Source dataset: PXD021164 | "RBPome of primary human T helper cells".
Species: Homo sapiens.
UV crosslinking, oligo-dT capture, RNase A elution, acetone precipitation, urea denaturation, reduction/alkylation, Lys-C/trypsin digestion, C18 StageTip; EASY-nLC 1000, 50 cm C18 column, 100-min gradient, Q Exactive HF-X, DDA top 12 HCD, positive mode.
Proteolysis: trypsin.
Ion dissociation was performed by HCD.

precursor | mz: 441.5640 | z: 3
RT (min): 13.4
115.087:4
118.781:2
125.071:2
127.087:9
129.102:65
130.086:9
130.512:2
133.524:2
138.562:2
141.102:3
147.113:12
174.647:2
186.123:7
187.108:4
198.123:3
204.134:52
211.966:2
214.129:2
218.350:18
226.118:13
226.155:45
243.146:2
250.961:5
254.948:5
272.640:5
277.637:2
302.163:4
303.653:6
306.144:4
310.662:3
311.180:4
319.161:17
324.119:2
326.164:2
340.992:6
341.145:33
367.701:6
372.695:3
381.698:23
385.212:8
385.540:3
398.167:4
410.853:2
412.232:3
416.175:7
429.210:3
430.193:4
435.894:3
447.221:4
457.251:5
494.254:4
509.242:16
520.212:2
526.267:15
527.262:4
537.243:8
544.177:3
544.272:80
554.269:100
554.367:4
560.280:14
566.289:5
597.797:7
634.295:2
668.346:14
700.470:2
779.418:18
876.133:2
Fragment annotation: 129.102: y1-H2O, 130.086: y1-NH3, 147.113: y1, 186.123: y2-H2O, 187.108: y2-NH3, 198.123: internal PQ-CO, 204.134: y2, 214.129: b1, 226.118: internal PQ, 226.155: internal PK, 272.640: y5++, 277.637: b4++, 311.180: b2, 319.161: y3, 326.164: b5++, 341.145: internal PEN, 381.698: b6-NH3++, 385.212: y7++, 398.167: internal PQDG, 412.232: a3, 429.210: y4-H2O, 430.193: y4-NH3, 435.894: p-NH3+++, 447.221: y4, 494.254: b8-NH3++, 526.267: y5-H2O, 537.243: b4-NH3, 544.272: y5, 554.269: b4, 560.280: b9++, 566.289: internal PENPK, 634.295: b5-NH3, 779.418: b6
Top hit: (+57.02)-RPENPKPQDGK
Reliability: likely